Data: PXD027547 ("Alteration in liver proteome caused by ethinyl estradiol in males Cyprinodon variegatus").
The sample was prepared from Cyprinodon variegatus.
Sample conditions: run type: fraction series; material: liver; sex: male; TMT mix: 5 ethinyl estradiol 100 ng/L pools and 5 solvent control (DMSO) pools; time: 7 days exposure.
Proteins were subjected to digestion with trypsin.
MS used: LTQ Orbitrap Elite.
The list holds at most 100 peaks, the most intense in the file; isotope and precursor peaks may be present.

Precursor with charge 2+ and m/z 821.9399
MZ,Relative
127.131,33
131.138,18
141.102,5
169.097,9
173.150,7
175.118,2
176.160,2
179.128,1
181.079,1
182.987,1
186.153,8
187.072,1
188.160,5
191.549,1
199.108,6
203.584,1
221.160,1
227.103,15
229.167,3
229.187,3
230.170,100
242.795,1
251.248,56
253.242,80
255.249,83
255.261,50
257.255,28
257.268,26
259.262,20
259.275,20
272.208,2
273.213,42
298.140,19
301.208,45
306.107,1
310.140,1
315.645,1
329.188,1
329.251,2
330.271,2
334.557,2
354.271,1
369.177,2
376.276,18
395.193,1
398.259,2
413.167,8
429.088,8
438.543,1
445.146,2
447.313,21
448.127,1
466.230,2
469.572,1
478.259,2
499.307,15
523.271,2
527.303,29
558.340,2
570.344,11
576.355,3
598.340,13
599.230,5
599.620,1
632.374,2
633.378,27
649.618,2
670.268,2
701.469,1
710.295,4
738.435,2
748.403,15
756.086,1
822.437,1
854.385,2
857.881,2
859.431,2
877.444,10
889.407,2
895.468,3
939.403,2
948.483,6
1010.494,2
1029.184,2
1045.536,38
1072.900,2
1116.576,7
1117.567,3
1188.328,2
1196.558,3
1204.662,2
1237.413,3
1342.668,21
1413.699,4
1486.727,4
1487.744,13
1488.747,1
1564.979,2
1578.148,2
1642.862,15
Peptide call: [+229.1629]-APEAPAEN[+0.9840]GEAK[+229.1629] (confidence 99%)
Mods: a TMT 6/10/11-plex tag on the N-terminus, deamidation on N8 and a TMT 6/10/11-plex tag on K12; Molecular formula: C65[13C]8H117N15[15N]2O25; Calculated mass: 1641.8616 Da; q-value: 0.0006; Source protein: High mobility group nucleosome binding domain 1b (A0A3Q2DRI4); Organism: Cyprinodon variegatus; Residues whose order the peaks leave open: none
Labelled peaks:
230.170  cleaved tag
301.208  b1
273.213  a1
1045.536  y8
127.131  tag reporter
527.303  b3
633.378  y4
447.313  y2
1342.668  y11
298.140  internal PEA
376.276  y1
131.138  tag reporter
499.307  a3
1642.862  prec
748.403  y5
598.340  b4
570.344  a4
877.444  y6
413.167  internal PAEN[+0.9840]
1116.576  y9
948.483  y7
599.230  internal PAEN[+0.9840]GE
576.355  y3
1196.558  b10
895.468  b7
1010.494  b8
523.271  y8(2+)
398.259  b2
859.431  y6-18
369.177  internal EAPA
558.340  y3-18
466.230  y7-17(2+)
395.193  internal PEAP